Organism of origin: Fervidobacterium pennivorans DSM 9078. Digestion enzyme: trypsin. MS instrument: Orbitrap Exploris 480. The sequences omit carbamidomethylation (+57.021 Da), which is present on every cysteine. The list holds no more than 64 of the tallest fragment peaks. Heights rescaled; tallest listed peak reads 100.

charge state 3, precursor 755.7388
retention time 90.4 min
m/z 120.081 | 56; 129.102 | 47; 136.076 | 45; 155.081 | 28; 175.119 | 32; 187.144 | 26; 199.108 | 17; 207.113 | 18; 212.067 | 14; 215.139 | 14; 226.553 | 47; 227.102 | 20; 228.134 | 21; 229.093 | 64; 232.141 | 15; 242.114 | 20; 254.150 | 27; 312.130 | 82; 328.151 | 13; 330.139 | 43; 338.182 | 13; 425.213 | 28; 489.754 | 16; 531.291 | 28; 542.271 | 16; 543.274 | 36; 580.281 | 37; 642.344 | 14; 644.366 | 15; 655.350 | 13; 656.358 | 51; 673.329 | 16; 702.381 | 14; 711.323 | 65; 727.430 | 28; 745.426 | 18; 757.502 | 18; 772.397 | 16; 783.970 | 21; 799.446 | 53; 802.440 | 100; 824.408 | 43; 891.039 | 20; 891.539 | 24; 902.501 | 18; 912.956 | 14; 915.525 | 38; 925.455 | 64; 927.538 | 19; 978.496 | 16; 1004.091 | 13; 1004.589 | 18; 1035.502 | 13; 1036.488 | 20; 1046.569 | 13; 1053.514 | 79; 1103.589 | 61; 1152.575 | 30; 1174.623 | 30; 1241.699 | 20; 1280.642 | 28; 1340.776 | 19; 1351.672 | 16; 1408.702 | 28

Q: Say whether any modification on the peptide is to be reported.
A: Nope.

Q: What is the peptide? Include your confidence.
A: HAKLEDGINLAGMLGTIGEIGR
Probability correct: 0.99
Alternatives: none close

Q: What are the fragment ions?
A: y1 (175.12), y2 (232.14), y5 (531.29), y6 (644.37), y7 (745.43), y8 (802.44), y9 (915.53), y10 (1046.57), y11 (1103.59), y12 (1174.62), b9 (978.50), b9++ (489.75)
Probably co-isolated: NNTLPGVYGAGAVQTLMNQYR, 3+, precursor 756.38. Ions: b2 (229.09), b3 (330.14), y2 (338.18), y4 (580.28), y5 (711.32), y6 (824.41), y7 (925.46), y8 (1053.51), y11 (1280.64), y12 (1351.67), y13 (1408.70)